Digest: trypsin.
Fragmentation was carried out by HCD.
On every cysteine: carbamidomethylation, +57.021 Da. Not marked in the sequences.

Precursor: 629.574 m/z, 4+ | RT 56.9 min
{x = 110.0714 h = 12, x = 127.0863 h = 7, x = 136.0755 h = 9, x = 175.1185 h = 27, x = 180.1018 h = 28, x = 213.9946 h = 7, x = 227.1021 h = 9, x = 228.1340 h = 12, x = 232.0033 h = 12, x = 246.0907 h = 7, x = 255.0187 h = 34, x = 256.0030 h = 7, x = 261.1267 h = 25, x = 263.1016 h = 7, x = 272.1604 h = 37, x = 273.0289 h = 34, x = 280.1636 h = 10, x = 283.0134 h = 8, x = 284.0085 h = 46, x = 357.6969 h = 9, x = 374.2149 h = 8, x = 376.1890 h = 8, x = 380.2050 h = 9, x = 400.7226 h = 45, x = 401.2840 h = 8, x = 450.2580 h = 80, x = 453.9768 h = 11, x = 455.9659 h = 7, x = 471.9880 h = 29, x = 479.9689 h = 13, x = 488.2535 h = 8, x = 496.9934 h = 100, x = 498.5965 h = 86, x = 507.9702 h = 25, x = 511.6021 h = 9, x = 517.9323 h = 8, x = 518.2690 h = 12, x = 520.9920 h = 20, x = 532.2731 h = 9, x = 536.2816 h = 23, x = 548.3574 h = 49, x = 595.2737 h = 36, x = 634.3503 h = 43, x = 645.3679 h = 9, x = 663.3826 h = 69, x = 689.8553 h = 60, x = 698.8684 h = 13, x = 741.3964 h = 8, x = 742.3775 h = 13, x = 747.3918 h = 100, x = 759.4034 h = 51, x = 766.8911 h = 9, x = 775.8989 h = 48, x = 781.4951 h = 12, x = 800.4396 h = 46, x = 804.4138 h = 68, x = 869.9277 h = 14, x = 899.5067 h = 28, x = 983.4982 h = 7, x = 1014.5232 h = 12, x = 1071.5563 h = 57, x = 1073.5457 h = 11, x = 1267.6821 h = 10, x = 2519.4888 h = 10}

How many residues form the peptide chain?
Peptide length = 23 residues.

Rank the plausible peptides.
TGILM[+15.9949]LNMGGPETLGDVHDFLLR
Match confidence: firm
Competing matches: -

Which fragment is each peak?
175.1185 is y1 +R, 401.2840 is y3 +LL, 548.3574 is y4 +F, 663.3826 is y5 +D, 800.4396 is y6 +H, 400.7226 is y6 2+, 899.5067 is y7 +V, 450.2580 is y7 2+, 1014.5232 is y8 +D, 1071.5563 is y9 +G, 536.2816 is y9 2+, 272.1604 is b3 +TGI, 532.2731 is b5 +LM[+15.9949], 645.3679 is b6 +L, 759.4034 is b7 +N, 1267.6821 is y11-H2O, 634.3503 is y11-H2O 2+, 698.8684 is y12-H2O 2+, 747.3918 is y13-H2O 2+, 775.8989 is y14-H2O 2+, 804.4138 is y15-H2O 2+, 869.9277 is y16-H2O 2+, 983.4982 is y18-H2O 2+, 741.3964 is b7-H2O, 742.3775 is b7-NH3, 227.1021 is int(PE), 228.1340 is int(LN), 246.0907 is int(NM), 261.1267 is int(LM[+15.9949]), 263.1016 is int(DF), 376.1890 is int(DFL), 488.2535 is int(LM[+15.9949]LN), 110.0714 is immonium H

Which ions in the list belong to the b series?
b3, b5, b6 and b7.